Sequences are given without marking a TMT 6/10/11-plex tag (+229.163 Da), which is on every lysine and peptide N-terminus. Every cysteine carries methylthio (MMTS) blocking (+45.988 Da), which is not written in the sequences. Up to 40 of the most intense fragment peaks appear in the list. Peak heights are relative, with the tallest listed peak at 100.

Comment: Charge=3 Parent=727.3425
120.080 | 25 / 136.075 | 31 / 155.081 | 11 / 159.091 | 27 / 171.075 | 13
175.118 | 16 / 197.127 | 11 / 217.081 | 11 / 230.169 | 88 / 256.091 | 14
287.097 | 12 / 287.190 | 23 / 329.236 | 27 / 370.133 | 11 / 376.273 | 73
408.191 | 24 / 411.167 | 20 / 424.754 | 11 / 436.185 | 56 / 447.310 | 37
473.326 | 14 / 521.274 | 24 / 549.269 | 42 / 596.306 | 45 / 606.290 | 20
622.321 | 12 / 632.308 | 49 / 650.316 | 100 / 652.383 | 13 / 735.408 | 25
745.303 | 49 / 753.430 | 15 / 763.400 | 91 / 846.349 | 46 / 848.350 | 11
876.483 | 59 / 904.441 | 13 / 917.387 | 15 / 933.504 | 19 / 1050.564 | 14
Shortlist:
#1 GCITIIGGGDTATCCAK 0.90
Calculated mass: 2179.0044 Da; Cleavages seen: 13 of 16
Fragment assignments: 217.081 is int. DT, 230.169 is whole tag, 287.097 is int. GGGD, 287.190 is b1, 376.273 is y1, 408.191 is a2, 436.185 is b2, 447.310 is y2, 521.274 is a3, 549.269 is b3, 596.306 is y3, 622.321 is a4, 632.308 is b4-H2O, 650.316 is b4, 735.408 is a5, 745.303 is y4, 763.400 is b5, 846.349 is y5, 876.483 is b6, 917.387 is y6, 933.504 is b7

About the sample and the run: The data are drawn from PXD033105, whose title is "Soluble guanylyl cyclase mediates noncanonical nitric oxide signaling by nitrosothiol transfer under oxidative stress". Species listed for the study: Mus musculus and Rattus norvegicus. Peptides were produced with trypsin as the protease. The experiment used Q Exactive HF as its mass spectrometer.